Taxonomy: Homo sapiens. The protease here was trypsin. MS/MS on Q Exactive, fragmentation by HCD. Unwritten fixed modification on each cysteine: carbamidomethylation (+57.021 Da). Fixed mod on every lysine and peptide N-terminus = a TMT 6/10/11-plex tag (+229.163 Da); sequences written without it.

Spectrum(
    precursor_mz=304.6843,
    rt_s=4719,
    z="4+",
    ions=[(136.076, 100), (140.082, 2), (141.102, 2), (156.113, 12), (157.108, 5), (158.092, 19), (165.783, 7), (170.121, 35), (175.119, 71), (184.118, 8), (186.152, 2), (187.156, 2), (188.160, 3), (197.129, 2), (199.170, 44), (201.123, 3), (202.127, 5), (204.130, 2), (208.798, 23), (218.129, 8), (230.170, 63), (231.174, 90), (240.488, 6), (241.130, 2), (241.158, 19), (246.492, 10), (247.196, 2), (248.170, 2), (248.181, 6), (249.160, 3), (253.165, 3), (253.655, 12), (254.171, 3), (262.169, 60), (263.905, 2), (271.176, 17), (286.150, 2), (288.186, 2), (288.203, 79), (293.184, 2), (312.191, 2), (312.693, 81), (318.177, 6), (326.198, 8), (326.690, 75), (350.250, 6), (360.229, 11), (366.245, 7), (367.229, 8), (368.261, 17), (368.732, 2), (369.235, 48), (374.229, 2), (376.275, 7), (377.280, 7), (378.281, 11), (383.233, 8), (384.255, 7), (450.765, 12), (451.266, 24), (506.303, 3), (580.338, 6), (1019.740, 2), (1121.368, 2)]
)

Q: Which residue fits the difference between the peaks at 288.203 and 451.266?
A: The spacing of 163.063 matches tyrosine (Y), whose residue mass is 163.063.

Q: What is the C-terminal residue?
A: Arginine, i.e. R.

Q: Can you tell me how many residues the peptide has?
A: 7 residues in total.

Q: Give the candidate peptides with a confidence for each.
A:
- HRELYLR (very high)

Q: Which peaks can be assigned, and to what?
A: y1 (175.12), y2 (288.20), y3 (451.27), b1 (367.23), b1++ (184.12), b2++ (262.17), b3++ (326.69), b3+++ (218.13), b4++ (383.23), y1-H2O (157.11), y1-NH3 (158.09), y2-NH3 (271.18), b2-NH3 (506.30), b2-H2O++ (253.17), b2-NH3++ (253.66), b3-NH3++ (318.18), b4-H2O++ (374.23), internal RE (286.15), imm Y (136.08), tag ion (230.17)

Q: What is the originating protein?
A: Very-long-chain (3R)-3-hydroxyacyl-CoA dehydratase 3 (HACD3, Q9P035), residues 16 to 22.

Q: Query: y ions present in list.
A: y1, y2 and y3.